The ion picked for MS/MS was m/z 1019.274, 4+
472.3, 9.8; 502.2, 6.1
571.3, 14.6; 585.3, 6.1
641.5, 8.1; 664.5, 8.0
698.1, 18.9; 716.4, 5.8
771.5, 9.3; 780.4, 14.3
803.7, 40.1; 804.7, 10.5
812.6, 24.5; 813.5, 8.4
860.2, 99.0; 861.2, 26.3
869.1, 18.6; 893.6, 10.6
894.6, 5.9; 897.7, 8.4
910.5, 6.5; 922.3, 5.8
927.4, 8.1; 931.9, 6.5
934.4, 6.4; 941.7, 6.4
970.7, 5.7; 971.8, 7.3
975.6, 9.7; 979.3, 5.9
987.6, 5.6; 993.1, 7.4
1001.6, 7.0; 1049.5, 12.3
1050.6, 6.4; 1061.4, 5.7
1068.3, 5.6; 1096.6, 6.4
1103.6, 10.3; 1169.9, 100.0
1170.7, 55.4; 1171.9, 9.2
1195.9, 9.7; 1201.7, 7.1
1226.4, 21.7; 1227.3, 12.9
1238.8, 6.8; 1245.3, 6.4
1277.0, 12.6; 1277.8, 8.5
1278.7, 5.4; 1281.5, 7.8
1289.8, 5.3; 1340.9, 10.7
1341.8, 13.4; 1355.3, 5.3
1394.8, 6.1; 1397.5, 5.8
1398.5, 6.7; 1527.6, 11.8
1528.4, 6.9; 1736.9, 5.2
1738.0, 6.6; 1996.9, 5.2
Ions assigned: 1169.9 [y21++], 803.7 [b12-H2O++], 812.6 [b12++], 1226.4 [y22++], 698.1 [b10++], 869.1 [b13++], 571.3 [y5+], 780.4 [b5+], 1277.0 [y23++], 1049.5 [y9+], 1527.6 [y27++], 1340.9 [y24++], 893.6 [b6+], 472.3 [y4+], 771.5 [y7+], 641.5 [b9++], 1738.0 [b13+ isotope], 1050.6 [y9+ isotope], 934.4 [y8+], 1394.8 [b10+], 894.6 [b6+ isotope], 1397.5 [y25++], 970.7 [y17++], 1068.3 [b17++], 1736.9 [b13+]
Possible identities:
- (tmtpro)-SVSSDLQPYLQTLPVTTEIDSFADIDYSLVEAPR	90%
Modified residues: a TMTpro tag on the N-terminus | Explained intensity: 47% | Backbone bonds with an ion: 14 of 33 | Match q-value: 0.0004 | Protein match: Lipopolysaccharide-binding protein (LBP, P18428) | Taxon: Homo sapiens | Observed mass: 4073.067 Da

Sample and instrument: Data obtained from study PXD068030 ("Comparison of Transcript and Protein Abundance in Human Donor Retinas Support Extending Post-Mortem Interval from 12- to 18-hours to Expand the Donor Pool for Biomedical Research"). Species of origin: Homo sapiens. The sample: material: retina (macular punch inferior to fovea); mixed in multiplex: post-mortem interval 12 h and 18 h, 7 donors; fraction: high pH fraction 26% acetonitrile. The protease used was trypsin. MS2 spectra: CID, acquired on Orbitrap Eclipse. MS2 resolution: low (0.5 m/z tolerance).